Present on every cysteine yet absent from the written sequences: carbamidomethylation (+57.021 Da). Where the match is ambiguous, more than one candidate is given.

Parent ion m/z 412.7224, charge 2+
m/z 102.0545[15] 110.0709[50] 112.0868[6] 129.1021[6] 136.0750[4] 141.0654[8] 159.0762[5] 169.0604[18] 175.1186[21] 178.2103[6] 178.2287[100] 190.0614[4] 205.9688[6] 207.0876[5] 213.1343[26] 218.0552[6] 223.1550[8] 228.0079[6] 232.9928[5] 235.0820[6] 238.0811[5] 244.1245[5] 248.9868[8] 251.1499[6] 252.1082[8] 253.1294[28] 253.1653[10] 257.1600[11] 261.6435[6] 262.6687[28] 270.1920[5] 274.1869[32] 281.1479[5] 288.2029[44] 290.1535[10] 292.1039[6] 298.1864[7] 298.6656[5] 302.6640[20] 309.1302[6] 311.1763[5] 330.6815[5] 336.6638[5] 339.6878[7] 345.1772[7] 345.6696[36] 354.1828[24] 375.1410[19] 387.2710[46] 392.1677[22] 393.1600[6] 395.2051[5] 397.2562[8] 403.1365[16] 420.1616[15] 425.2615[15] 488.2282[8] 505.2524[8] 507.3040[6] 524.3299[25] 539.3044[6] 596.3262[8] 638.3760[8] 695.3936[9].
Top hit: EGNHIRV (prob. 99%)
Modifications: none; Bonds covered: 6 of 6; Measured neutral mass: 823.430 Da
Marked peaks:
mz,ion
274.1869,y2 +RV
387.2710,y3 +I
524.3299,y4 +H
262.6687,y4 2+
638.3760,y5 +N
695.3936,y6 +G
354.1828,b6 2+
257.1600,y2-NH3
507.3040,y4-NH3
311.1763,y5-NH3 2+
339.6878,y6-NH3 2+
169.0604,b2-H2O
420.1616,b4-H2O
345.1772,b6-H2O 2+
345.6696,b6-NH3 2+
102.0545,a1
159.0762,a2
309.1302,int(GNH)
110.0709,H immonium
112.0868,R-NH3 immonium

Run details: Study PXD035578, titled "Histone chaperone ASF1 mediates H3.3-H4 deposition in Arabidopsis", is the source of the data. The sample originates from Arabidopsis thaliana. Recorded for this sample: strain: Col-0; method: IP-MS, 140 min gradient, Orbitrap. Digestion was done with trypsin. Fragmented using HCD.